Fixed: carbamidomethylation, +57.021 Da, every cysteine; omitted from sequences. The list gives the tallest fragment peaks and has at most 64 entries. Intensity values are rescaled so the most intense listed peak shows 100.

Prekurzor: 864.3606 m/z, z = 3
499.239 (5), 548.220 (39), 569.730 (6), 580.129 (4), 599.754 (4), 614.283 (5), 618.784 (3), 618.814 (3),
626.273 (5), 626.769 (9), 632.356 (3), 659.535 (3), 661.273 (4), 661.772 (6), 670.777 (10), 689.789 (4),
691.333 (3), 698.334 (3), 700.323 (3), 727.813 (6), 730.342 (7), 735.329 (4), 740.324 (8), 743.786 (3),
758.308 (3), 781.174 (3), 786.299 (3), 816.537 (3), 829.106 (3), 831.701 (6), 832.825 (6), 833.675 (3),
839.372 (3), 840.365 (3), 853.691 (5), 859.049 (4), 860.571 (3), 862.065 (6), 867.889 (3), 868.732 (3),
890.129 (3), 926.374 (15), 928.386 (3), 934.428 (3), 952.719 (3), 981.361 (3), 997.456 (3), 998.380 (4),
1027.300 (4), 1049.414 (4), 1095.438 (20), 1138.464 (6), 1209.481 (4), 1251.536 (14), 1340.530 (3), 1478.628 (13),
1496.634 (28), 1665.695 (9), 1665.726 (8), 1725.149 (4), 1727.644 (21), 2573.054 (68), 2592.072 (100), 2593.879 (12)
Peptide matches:
#1 S(+79.97)RSLSNSNPDISGTPTS(+79.97)PDDEVR - 0.30
#2 SRSLS(+79.97)NSNPDISGTPTS(+79.97)PDDEVR - 0.20
#3 SRS(+79.97)LSNSNPDISGTPTS(+79.97)PDDEVR - 0.15
#4 SRSLSNS(+79.97)NPDISGTPTS(+79.97)PDDEVR - 0.10
Neutral mass: 2590.060 Da
Identified fragments, taking the likeliest candidate:
mz,ion
499.239,y(9)-H3PO4²⁺
548.220,y(9)²⁺
569.730,b(10)²⁺
626.273,b(11)²⁺
661.273,b(12)-NH3²⁺
661.772,y(12)-H2O²⁺
670.777,y(12)²⁺
689.789,b(13)-NH3²⁺
730.342,y(6)
831.701,p-H3PO4³⁺
839.372,b(16)-NH3²⁺
926.374,b(8)
981.361,y(8)-NH3
997.456,y(9)-H3PO4
998.380,y(8)
1095.438,y(9)
1138.464,b(10)
1251.536,b(11)
1340.530,y(12)
1478.628,b(14)-H2O
1496.634,b(14)
1665.695,y(15)

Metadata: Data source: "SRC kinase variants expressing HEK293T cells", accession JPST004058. The sample analysed here came from Homo sapiens. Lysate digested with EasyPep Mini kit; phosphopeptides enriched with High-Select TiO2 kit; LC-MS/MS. The digesting enzyme was trypsin.